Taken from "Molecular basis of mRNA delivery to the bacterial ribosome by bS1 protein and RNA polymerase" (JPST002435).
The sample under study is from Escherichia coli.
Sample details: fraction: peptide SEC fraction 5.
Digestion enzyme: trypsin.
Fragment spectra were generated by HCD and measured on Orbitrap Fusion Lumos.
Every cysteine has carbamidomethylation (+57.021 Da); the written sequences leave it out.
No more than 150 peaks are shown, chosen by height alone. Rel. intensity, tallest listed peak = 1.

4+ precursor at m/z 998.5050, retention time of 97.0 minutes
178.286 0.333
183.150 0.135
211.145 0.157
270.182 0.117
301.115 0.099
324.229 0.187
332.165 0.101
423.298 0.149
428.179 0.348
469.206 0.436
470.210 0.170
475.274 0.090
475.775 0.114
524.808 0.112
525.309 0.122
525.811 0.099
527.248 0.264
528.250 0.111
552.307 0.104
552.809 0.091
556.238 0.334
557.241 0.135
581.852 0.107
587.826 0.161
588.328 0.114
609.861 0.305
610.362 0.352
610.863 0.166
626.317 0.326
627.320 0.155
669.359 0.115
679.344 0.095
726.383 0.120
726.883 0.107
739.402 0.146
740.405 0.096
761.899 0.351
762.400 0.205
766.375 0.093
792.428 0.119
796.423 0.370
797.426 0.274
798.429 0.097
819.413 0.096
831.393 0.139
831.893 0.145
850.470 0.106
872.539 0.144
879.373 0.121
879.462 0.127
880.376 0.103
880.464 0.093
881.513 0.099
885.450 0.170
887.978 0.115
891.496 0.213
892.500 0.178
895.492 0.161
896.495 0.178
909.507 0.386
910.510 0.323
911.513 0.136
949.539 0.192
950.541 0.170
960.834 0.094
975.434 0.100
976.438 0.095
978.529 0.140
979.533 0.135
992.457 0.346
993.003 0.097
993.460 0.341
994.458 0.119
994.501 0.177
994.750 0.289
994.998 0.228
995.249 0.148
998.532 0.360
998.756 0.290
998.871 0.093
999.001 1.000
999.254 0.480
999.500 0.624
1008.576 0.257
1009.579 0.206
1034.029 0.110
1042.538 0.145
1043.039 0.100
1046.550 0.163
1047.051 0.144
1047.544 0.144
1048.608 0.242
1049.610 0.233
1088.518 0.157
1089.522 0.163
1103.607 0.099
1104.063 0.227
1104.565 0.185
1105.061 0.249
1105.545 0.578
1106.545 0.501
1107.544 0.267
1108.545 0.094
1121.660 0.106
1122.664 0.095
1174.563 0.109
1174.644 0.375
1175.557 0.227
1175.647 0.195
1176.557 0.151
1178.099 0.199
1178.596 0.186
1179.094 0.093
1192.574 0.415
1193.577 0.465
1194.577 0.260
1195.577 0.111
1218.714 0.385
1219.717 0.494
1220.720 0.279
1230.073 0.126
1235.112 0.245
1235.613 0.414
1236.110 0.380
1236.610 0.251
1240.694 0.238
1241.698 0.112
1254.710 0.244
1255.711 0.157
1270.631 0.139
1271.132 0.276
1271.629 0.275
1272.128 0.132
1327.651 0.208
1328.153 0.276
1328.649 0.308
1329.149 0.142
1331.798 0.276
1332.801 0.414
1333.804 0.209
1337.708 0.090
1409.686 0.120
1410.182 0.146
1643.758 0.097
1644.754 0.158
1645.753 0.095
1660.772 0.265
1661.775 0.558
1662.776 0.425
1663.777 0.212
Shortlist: no peptide assigned
Precursor neutral mass: 3989.991 Da